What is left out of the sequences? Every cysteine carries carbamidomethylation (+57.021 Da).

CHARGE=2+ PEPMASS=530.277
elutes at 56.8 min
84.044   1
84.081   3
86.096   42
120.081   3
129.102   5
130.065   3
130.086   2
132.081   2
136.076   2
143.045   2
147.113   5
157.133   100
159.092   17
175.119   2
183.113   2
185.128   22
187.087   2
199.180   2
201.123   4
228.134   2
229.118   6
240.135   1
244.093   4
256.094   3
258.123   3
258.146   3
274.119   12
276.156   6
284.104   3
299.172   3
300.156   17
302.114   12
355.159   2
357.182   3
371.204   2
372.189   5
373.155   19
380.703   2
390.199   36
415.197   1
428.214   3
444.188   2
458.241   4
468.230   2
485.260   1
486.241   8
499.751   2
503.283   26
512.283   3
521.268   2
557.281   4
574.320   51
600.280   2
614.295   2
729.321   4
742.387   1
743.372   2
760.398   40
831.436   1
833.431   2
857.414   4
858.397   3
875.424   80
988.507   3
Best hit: ALDWAINEK (almost certain, 99%)
Share of listed intensity explained: 86%
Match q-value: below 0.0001
Order taken from the database: none
Annotation:
- a2, 157.133
- y7, 875.424
- y5, 574.320
- immonium L/I, 86.096
- y6, 760.398
- y3, 390.199
- y4, 503.283
- b2, 185.128
- immonium W, 159.092
- b3, 300.156
- int DW-CO, 274.119
- int DW, 302.114
- int LD, 229.118
- y2, 276.156
- y1, 147.113
- y1-H2O, 129.102
- y3-H2O, 372.189
- y7-H2O, 857.414
- int NE, 244.093
- int LD-CO, 201.123
- y2-H2O, 258.146
- int AIN, 299.172
- y7-NH3, 858.397
- immonium K-NH3, 84.081
- y8, 988.507
- int AINE, 428.214
- int WA, 258.123
- y1-NH3, 130.086
- y6-NH3, 743.372
- parent-H2O²⁺, 521.268
- int IN, 228.134
- y6²⁺, 380.703
- int LDW, 415.197
- y6-H2O, 742.387
- immonium E-H2O, 84.044

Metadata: Sampled organism(s): Lathyrus oleraceus. Recorded for this sample: material: chloroplast membrane fraction; extract: sucrose gradient membrane fraction, in-gel tryptic digest. Digested with trypsin. MS used: Orbitrap Eclipse.